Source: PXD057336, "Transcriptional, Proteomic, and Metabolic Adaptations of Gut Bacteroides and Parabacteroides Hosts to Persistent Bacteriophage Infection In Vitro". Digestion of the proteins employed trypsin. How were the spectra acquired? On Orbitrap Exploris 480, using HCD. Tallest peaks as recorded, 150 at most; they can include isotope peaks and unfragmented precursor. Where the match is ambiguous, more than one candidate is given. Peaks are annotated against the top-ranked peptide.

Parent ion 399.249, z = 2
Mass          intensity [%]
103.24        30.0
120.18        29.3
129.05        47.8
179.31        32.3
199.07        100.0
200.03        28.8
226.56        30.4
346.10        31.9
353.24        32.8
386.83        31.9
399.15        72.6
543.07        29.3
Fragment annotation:
ion	m/z
b2	199.07
Peptide call: (pyro)-QSVKPKK (tentative, 60%)